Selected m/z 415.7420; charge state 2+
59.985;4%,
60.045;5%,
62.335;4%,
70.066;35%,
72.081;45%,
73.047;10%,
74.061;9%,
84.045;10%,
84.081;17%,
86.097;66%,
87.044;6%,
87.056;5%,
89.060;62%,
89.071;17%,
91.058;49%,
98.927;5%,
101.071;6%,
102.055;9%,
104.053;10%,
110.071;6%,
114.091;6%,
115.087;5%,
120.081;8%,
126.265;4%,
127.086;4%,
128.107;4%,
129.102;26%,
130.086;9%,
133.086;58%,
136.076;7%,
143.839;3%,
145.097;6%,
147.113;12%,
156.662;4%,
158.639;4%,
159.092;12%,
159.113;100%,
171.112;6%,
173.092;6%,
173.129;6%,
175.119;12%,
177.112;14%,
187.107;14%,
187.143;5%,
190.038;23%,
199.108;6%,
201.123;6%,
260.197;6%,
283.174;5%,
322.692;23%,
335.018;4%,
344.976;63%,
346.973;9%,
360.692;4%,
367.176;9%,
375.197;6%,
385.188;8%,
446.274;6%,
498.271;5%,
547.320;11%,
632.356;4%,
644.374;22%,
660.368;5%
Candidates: {"SVPTWLK": 0.98}
PTMs: none
Elemental formula: C40H63N9O10
Monoisotopic mass: 829.4698 Da
Intensity explained: 47%
Bond coverage: 5 of 6
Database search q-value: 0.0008
Protein: Small ribosomal subunit protein uS15 (RPS13, P62277)
Location: 21-27
Measured neutral mass: 829.469 Da
Order taken from the database: S1-V2
Explained peaks:
59.985;4% n/a,
60.045;5% a1,
62.335;4% n/a,
70.066;35% P immonium,
72.081;45% V immonium,
73.047;10% n/a,
74.061;9% T immonium,
84.045;10% n/a,
84.081;17% K-NH3 immonium,
86.097;66% L/I immonium,
87.044;6% n/a,
87.056;5% n/a,
89.060;62% n/a,
89.071;17% n/a,
91.058;49% n/a,
98.927;5% n/a,
101.071;6% n/a,
102.055;9% n/a,
104.053;10% n/a,
110.071;6% n/a,
114.091;6% n/a,
115.087;5% n/a,
120.081;8% n/a,
126.265;4% n/a,
127.086;4% n/a,
128.107;4% n/a,
129.102;26% y1-H2O,
130.086;9% y1-NH3,
133.086;58% n/a,
136.076;7% n/a,
143.839;3% n/a,
145.097;6% n/a,
147.113;12% y1,
156.662;4% n/a,
158.639;4% n/a,
159.092;12% W immonium,
159.113;100% a2,
171.112;6% n/a,
173.092;6% n/a,
173.129;6% n/a,
175.119;12% n/a,
177.112;14% n/a,
187.107;14% b2,
187.143;5% n/a,
190.038;23% n/a,
199.108;6% n/a,
201.123;6% n/a,
260.197;6% y2,
283.174;5% n/a,
322.692;23% y5(2+),
335.018;4% n/a,
344.976;63% n/a,
346.973;9% n/a,
360.692;4% n/a,
367.176;9% int(PTW-H2O),
375.197;6% n/a,
385.188;8% int(PTW),
446.274;6% y3,
498.271;5% int(PTWL),
547.320;11% y4,
632.356;4% n/a,
644.374;22% y5,
660.368;5% n/a

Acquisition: Taxonomy: Homo sapiens. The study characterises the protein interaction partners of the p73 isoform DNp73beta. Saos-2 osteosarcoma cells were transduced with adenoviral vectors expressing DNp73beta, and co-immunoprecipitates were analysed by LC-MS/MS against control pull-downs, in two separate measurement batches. Digestion protease: trypsin. Setup: Q Exactive HF, HCD.